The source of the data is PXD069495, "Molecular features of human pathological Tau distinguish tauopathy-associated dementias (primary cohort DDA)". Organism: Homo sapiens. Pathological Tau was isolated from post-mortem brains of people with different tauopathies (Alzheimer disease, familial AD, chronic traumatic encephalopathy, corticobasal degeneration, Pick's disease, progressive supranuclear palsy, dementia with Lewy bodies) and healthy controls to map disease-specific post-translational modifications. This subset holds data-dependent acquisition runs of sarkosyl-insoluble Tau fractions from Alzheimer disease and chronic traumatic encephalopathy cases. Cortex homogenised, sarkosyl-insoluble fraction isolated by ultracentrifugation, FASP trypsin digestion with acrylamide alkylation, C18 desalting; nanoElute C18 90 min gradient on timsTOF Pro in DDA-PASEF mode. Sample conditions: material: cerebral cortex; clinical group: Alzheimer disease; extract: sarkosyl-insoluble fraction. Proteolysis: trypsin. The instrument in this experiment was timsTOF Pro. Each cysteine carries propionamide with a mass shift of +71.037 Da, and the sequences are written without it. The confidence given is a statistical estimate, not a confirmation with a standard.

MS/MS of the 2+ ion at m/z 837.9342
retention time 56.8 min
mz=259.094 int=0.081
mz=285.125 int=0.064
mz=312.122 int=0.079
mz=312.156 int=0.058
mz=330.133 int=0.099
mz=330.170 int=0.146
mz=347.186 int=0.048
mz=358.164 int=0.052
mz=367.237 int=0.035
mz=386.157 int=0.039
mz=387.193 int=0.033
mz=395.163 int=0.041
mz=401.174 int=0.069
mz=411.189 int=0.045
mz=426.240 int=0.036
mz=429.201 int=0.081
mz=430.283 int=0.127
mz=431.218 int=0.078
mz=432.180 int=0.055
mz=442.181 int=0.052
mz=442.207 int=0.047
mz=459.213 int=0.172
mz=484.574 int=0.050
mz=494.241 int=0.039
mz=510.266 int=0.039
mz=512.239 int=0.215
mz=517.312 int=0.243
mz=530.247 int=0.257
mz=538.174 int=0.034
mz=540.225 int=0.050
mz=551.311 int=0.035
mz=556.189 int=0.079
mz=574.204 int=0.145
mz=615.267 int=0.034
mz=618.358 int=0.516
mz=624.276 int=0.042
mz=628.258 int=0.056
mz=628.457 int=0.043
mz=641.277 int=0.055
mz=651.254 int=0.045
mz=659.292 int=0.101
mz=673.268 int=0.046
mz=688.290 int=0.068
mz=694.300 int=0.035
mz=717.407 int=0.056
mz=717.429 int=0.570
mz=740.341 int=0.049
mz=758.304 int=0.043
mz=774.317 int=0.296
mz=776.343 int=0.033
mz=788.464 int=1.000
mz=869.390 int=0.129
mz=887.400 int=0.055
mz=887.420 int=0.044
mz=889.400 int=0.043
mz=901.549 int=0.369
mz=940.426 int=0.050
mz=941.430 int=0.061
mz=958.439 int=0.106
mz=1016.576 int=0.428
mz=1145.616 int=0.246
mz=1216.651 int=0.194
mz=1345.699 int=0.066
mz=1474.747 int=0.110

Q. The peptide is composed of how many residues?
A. 16 residues.

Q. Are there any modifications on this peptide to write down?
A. Yes, the peptide bears deamidation on N7.

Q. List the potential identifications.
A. TVEEAEN(deam)IAVTSGVVR (99%)

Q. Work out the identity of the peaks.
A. 259.094 internal EE; 312.122 internal EEA-H2O; 312.156 b_3-H2O; 330.133 internal EEA; 330.170 b_3; 358.164 internal VEE; 429.201 internal VEEA; 430.283 y_4; 431.218 a_4; 459.213 b_4; 512.239 b_5-H2O; 517.312 y_5; 530.247 b_5; 618.358 y_6; 641.277 b_6-H2O; 659.292 b_6; 717.429 y_7; 774.317 b_7; 788.464 y_8; 869.390 b_8-H2O; 887.400 b_8; 901.549 y_9; 940.426 b_9-H2O; 958.439 b_9; 1016.576 y_10; 1145.616 y_11; 1216.651 y_12; 1345.699 y_13; 1474.747 y_14

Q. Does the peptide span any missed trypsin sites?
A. No site was missed.

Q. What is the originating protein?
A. Gamma-synuclein (SNCG, O76070), residues 81 to 96.

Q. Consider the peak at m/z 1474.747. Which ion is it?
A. The ion observed at m/z 1474.747 is y_14. It represents the last 14 residues (EEAENIAVTSGVVR), charge 1+.

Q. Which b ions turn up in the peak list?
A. b3, b4, b5, b6, b7, b8 and b9.